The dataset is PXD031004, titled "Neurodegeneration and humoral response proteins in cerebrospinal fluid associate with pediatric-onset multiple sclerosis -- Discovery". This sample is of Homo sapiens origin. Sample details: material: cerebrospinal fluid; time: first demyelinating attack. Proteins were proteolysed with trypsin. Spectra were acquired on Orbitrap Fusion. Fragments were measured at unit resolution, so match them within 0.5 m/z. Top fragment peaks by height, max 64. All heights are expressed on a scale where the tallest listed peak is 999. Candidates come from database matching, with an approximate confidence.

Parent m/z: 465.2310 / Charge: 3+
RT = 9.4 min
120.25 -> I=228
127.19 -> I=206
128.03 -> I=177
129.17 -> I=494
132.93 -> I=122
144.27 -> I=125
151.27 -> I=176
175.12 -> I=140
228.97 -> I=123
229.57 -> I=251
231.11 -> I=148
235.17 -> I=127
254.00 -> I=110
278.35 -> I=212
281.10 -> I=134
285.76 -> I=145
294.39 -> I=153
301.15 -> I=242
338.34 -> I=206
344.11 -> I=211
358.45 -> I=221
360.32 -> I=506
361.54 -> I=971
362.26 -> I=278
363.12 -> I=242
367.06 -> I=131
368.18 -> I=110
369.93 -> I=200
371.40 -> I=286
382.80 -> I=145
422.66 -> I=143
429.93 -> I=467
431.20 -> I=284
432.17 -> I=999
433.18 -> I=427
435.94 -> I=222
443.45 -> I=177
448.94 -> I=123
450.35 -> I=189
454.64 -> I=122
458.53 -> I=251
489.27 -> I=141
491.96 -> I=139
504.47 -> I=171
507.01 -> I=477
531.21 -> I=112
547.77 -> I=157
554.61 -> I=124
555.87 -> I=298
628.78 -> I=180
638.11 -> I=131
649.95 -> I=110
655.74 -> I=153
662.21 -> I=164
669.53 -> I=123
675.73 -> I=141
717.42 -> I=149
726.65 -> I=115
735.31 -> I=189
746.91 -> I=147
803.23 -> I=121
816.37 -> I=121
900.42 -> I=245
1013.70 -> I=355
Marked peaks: 129.17 (y1-H2O); 301.15 (b4); 360.32 (b8²⁺); 429.93 (y3); 432.17 (b10²⁺); 531.21 (y4)
Interpretation: ADGGGVVYSGTPWK
Certainty: fairly confident
Calculated mass: 1392.6674 Da | Precursor error: +2.7 ppm | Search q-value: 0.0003 | Source protein: Terminal nucleotidyltransferase 4B (TENT4B, Q8NDF8) | Protein positions: 96-109 | Protein's organism: Homo sapiens | Precursor neutral mass: 1392.671 Da